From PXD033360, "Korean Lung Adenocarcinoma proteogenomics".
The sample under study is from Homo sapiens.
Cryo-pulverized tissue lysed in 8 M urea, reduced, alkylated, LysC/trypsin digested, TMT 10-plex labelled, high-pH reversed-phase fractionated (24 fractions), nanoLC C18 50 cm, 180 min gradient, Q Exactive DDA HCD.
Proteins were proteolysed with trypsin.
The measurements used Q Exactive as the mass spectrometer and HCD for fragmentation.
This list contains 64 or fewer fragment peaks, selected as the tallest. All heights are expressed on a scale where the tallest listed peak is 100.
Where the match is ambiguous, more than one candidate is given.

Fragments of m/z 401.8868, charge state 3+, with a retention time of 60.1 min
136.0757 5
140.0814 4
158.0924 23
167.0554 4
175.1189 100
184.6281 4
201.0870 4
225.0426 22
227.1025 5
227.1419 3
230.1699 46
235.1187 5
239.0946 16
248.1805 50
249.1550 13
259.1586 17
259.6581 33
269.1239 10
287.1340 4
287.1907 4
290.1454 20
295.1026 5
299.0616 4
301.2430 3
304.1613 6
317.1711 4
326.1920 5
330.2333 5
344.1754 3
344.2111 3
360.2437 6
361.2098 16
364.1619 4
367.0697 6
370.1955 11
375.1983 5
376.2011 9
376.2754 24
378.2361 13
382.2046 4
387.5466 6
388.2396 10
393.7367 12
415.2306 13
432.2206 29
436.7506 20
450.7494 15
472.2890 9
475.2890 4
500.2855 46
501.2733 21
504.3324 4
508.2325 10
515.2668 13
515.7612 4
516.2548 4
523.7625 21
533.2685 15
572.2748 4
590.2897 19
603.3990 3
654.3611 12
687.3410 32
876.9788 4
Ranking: {"[+229.1629]-MRPGTGAER": "very high"}
Mods: a TMT 6/10/11-plex tag on the N-terminus; Intensity explained: 49%; Bond coverage: 8 of 8; Source protein: Pre-mRNA-processing factor 40 homolog A (PRPF40A, O75400); Residues: 1-9; Taxon: Homo sapiens; Measured neutral mass: 1202.639 Da; Order not fixed by the main ion series: none
Fragment ions:
175.1189  y1 +R
304.1613  y2 +E
375.1983  y3 +A
432.2206  y4 +G
533.2685  y5 +T
590.2897  y6 +G
687.3410  y7 +P
344.1754  y7^2
361.2098  b1 +[+229.1629]-M
259.1586  b2^2 +R
415.2306  b6^2
450.7494  b7^2 +A
515.2668  b8^2 +E
158.0924  y1-17
287.1340  y2-17
572.2748  y6-18
500.2855  b2-17
654.3611  b4-17
201.0870  internal-AE
230.1699  cleaved tag